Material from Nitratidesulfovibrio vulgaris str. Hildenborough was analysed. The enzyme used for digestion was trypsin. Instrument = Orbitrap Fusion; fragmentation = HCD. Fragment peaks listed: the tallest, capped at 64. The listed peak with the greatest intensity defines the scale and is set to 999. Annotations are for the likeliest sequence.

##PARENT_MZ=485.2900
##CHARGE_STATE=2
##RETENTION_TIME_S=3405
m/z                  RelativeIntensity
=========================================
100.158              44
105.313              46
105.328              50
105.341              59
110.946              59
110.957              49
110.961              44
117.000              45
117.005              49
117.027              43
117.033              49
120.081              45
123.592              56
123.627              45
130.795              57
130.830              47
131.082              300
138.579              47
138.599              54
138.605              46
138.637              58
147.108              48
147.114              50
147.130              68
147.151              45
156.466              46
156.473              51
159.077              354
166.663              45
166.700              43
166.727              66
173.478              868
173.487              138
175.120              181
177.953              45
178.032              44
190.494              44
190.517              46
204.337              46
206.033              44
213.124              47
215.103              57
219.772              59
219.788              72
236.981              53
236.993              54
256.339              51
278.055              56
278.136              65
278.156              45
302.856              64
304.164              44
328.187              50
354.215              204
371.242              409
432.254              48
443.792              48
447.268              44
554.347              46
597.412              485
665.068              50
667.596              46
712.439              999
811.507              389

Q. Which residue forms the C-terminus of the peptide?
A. Arginine (R)

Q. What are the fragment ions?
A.
y1 +R: 175.12
y3 +PV: 371.24
y5 +LL: 597.41
y6 +D: 712.44
y7 +V: 811.51
b2 +SA: 159.08
y3-NH3: 354.22
a2: 131.08
internal VD: 215.10
internal VDL: 328.19

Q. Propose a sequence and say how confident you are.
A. SAVDLLPVR
Estimated confidence: 99%

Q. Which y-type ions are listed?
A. y1, y3, y5, y6 and y7.